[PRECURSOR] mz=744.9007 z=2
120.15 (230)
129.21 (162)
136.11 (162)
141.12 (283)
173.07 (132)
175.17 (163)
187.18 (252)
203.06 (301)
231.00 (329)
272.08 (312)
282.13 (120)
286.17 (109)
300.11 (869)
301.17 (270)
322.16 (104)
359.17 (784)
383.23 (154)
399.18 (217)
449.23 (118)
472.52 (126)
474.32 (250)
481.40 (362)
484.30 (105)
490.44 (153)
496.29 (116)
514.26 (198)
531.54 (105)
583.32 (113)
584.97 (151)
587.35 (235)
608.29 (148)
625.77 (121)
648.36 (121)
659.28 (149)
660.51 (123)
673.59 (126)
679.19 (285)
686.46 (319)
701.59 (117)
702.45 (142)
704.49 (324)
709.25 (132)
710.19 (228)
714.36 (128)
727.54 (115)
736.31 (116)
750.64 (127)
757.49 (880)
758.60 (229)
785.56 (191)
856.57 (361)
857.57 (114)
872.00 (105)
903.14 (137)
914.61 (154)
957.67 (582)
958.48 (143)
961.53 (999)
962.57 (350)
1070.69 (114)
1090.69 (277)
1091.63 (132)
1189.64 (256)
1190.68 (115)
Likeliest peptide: TETSLTVAVIDPSR
Estimated confidence: very high
Mods: none; Calculated mass: 1487.7831 Da; Precursor error: +2.5 ppm; Cleavages seen: 10 of 13; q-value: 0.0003; Protein match: ANTAR domain-containing protein (BK022_01320, A0A1S1PAY7); Protein's organism: Methylorubrum extorquens; Residues whose order the peaks leave open: T1-E2, T3-S4, P12-S13
Ion assignments: 175.17 [y1], 203.06 [a2], 231.00 [b2], 359.17 [y3], 474.32 [y4], 514.26 [b5-18], 587.35 [y5], 686.46 [y6], 714.36 [b7-18], 757.49 [y7], 758.60 [y7 isotope], 785.56 [b8-18], 856.57 [y8], 857.57 [y8 isotope], 957.67 [y9], 958.48 [y9 isotope], 1070.69 [y10]

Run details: The sample was prepared from Methylorubrum extorquens PA1. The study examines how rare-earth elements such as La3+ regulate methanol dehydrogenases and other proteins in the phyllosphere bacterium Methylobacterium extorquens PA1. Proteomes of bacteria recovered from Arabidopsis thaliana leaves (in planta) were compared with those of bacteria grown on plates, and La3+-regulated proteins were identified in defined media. Recorded for this sample: strain: PA1; material: bacterial cells. Enzyme used for proteolysis: trypsin. Acquisition details: instrument Orbitrap Fusion, fragmentation HCD. Fragment tolerance: 0.5 m/z.